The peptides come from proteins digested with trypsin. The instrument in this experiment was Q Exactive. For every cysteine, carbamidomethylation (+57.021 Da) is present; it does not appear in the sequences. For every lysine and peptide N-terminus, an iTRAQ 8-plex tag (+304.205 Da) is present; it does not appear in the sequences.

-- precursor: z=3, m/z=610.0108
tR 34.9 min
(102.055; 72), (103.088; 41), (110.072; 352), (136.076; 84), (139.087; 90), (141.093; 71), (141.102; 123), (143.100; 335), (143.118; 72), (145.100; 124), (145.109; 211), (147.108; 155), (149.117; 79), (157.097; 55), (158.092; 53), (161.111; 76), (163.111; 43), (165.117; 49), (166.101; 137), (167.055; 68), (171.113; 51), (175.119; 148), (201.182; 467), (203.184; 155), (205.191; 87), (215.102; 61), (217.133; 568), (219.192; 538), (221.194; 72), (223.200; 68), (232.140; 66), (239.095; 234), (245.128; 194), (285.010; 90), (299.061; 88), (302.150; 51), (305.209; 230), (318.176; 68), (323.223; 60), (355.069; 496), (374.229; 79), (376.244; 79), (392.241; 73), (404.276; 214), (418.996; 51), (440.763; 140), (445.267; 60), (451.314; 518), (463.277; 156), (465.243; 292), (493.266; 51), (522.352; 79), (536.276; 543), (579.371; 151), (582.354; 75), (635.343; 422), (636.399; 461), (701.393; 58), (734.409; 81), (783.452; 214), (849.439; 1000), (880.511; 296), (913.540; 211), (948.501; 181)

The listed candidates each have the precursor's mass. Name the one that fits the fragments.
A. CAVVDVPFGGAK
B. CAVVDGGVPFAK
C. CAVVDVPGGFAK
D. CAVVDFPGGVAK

A, sequence CAVVDVPFGGAK. Matched b and y ions by option: 14 for A, 7 for B, 12 for C and 7 for D.

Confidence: secure, 99%
Fragment annotation: 302.150 = int. PFG, 305.209 = cleaved tag, 392.241 = y(5)++, 440.763 = y(6)++, 451.314 = y(1), 465.243 = b(1), 522.352 = y(2), 536.276 = b(2), 579.371 = y(3), 635.343 = b(3), 636.399 = y(4), 734.409 = b(4), 783.452 = y(5), 849.439 = b(5), 880.511 = y(6), 948.501 = b(6)